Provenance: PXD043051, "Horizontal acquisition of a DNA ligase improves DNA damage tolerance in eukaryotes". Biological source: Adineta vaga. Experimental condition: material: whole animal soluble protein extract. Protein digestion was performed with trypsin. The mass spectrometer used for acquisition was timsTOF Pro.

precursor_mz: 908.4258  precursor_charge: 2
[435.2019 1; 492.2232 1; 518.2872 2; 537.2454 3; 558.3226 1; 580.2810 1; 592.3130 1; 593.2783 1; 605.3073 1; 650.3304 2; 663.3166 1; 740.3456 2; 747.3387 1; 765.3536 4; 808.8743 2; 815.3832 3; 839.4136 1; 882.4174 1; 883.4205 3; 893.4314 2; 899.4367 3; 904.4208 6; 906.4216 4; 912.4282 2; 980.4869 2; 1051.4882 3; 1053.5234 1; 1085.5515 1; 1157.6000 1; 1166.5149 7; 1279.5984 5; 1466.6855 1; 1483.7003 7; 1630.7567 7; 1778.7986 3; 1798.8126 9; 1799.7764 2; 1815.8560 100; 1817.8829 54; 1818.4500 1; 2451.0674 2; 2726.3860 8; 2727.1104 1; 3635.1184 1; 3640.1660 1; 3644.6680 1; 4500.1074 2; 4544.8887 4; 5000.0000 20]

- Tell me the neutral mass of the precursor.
  Take the m/z, subtract 1.00728, multiply what remains by 2, and you get 1814.837 Da.

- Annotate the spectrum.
  1166.5149	y9+
1483.7003	y12+
1630.7567	y13+
904.4208	y7+
1279.5984	y10+
765.3536	b7+
537.2454	b5+
1051.4882	y8+
912.4282	b8+
650.3304	b6+
747.3387	b7-H2O+

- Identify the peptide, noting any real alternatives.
  GQFGFIDFPC[Carbamidomethyl]EENKK (0.99)

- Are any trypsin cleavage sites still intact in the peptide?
  1, C-terminal to K14.